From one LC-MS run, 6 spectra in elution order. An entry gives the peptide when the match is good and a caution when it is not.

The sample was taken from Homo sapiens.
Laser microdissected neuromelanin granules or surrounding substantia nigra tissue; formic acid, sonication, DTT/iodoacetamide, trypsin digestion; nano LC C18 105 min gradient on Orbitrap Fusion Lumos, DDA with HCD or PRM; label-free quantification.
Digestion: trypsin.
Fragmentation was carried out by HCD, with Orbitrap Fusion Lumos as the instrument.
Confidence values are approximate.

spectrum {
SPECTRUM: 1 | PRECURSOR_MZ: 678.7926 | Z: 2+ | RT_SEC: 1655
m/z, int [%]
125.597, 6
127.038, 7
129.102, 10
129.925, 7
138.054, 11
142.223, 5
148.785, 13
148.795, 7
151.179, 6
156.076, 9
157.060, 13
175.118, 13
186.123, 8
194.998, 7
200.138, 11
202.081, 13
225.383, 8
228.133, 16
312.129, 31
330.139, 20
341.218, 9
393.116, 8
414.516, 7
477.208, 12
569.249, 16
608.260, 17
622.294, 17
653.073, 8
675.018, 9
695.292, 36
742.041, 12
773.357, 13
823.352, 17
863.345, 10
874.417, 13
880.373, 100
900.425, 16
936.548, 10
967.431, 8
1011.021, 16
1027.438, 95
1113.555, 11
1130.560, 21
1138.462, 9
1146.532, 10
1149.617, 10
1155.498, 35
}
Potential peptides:
- [Carbamidomethyl]-GSQFGQSC[Carbamidomethyl]C[Carbamidomethyl]LR (leaning)
Peak labels: 175.118 y1, 608.260 y4, 695.292 y5, 823.352 y6, 880.373 y7, 1027.438 y8, 1155.498 y9, 202.081 b2, 330.139 b3, 477.208 b4, 863.345 y7-NH3, 1138.462 y9-NH3, 569.249 y9-H2O 2+, 312.129 b3-H2O

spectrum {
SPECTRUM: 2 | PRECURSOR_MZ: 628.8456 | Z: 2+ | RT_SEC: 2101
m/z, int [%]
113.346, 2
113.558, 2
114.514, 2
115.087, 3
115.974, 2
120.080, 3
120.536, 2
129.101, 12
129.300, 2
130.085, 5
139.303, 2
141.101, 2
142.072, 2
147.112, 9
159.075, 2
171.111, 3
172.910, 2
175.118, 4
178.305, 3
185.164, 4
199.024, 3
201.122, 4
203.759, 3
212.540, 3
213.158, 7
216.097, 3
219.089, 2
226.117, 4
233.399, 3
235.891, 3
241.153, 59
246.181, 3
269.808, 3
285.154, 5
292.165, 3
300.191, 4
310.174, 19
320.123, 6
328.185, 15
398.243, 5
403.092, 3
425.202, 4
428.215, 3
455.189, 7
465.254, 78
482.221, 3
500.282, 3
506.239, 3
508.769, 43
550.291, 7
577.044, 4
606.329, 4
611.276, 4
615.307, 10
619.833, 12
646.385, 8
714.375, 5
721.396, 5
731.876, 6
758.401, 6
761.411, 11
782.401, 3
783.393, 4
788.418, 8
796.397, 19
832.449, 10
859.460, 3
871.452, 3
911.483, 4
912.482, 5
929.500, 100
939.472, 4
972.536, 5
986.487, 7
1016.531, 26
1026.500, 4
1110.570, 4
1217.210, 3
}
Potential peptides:
- [Carbamidomethyl]-VQLTPGQTEVK (tentative)
Peak labels: 147.112 y1, 246.181 y2, 758.401 y7, 859.460 y8, 972.536 y9, 285.154 b2, 398.243 b3, 1110.570 b10, 130.085 y1-NH3, 129.101 a1, 619.833 prec-H2O 2+

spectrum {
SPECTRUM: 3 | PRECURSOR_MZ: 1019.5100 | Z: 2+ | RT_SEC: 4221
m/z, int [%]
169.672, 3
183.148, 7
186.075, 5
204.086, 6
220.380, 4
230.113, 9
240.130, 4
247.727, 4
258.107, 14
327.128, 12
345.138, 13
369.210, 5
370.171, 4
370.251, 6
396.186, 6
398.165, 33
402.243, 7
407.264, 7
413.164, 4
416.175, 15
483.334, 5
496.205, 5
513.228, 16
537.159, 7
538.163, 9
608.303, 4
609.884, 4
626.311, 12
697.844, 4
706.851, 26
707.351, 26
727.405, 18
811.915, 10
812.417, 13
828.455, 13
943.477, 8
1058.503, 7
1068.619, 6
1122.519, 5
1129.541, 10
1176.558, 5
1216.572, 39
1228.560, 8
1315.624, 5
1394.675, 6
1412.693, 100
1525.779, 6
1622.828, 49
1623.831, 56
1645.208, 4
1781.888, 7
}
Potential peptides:
- [Carbamidomethyl]-AESAPLPVSADDTPEVLNR (leaning)
- AE[Carbamidomethyl]SAPLPVSADDTPEVLNR (doubtful)
Peak labels (best match): 402.243 y3, 727.405 y6, 828.455 y7, 943.477 y8, 1058.503 y9, 1129.541 y10, 1216.572 y11, 1412.693 y13, 706.851 y13 2+, 1525.779 y14, 1622.828 y15, 811.915 y15 2+, 258.107 b2, 345.138 b3, 416.175 b4, 513.228 b5, 626.311 b6, 1394.675 y13-H2O, 697.844 y13-H2O 2+, 327.128 b3-H2O, 398.165 b4-H2O, 608.303 b6-H2O, 230.113 a2, 369.210 int. SAPL, 407.264 int. PLPV, 707.351 y13 2+ 13C, 812.417 y15 2+ 13C, 1623.831 y15 13C

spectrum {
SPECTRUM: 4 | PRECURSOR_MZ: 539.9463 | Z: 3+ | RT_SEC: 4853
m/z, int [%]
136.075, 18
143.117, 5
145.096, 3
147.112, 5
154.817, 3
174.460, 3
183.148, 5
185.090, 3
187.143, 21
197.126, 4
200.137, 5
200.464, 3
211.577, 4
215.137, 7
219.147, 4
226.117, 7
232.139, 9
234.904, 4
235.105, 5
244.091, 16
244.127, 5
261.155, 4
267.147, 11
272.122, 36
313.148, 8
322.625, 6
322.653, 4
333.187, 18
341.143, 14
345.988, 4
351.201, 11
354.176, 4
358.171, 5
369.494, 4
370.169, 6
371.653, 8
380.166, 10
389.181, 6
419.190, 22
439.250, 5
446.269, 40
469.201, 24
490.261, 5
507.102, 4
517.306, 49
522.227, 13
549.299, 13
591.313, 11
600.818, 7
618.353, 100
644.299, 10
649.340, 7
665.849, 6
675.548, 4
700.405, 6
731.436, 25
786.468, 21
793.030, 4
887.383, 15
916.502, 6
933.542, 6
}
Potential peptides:
- [Carbamidomethyl]-VDFPQDQLTALTGR (leaning)
Peak labels: 232.139 y2, 333.187 y3, 446.269 y4, 517.306 y5, 618.353 y6, 731.436 y7, 272.122 b2, 419.190 b3, 644.299 b5, 887.383 b7, 591.313 y11-H2O 2+, 244.127 a2, 187.143 int. LT-CO, 197.126 int. LT-H2O, 215.137 int. LT, 226.117 int. PQ, 244.091 int. QD, 341.143 int. PQD, 469.201 int. PQDQ

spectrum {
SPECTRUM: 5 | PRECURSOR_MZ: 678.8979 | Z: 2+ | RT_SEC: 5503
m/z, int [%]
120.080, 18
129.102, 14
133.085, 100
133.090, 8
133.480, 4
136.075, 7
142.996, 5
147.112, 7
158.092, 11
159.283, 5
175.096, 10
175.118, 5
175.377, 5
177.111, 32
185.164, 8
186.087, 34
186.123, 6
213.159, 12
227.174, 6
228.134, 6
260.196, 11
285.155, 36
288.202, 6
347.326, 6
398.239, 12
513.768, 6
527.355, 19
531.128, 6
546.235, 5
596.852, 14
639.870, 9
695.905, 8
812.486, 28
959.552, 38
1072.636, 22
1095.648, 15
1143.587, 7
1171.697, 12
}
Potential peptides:
- [Carbamidomethyl]-GAVLFGLDPAVIK (leaning)
Peak labels: 147.112 y1, 260.196 y2, 527.355 y5, 812.486 y8, 959.552 y9, 1072.636 y10, 1171.697 y11, 186.087 b2, 285.155 b3, 398.239 b4, 129.102 y1-H2O, 158.092 a2, 185.164 int. VL-CO, 213.159 int. VL, 120.080 imm. F

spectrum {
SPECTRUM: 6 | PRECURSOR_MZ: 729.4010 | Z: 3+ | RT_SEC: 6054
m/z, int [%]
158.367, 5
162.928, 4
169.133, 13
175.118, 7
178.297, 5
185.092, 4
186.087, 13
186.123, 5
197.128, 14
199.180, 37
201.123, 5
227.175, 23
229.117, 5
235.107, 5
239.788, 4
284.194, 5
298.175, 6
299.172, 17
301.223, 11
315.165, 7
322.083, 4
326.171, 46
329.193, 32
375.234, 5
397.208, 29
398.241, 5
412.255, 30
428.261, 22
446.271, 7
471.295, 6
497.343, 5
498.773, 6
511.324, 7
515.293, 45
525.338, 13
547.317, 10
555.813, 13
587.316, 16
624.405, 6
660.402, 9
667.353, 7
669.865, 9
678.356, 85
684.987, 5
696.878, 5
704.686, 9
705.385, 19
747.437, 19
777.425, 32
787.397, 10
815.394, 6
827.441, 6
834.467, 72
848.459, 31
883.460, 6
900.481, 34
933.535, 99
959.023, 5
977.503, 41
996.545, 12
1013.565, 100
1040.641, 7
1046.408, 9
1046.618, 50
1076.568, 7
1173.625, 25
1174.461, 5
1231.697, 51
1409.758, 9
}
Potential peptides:
- DLEK[Carbamidomethyl]PFLLPVEAVYSVPGR (tentative)
- DLE[Carbamidomethyl]KPFLLPVEAVYSVPGR (doubtful)
Peak labels (best match): 175.118 y1, 329.193 y3, 428.261 y4, 515.293 y5, 678.356 y6, 777.425 y7, 848.459 y8, 977.503 y9, 1076.568 y10, 1173.625 y11, 587.316 y11 2+, 229.117 b2, 787.397 b6, 900.481 b7, 1013.565 b8, 555.813 b9 2+, 669.865 b11 2+, 1409.758 b12, 705.385 b12 2+, 883.460 b7-NH3, 996.545 b8-NH3, 498.773 b8-NH3 2+, 696.878 b12-NH3 2+, 827.441 b14-H2O 2+, 201.123 a2, 169.133 int. PV-CO, 197.128 int. PV, 199.180 int. LL-CO, 227.175 int. LL, 315.165 int. EK[Carbamidomethyl], 326.171 int. PVE, 397.208 int. PVEA, 471.295 int. PFLL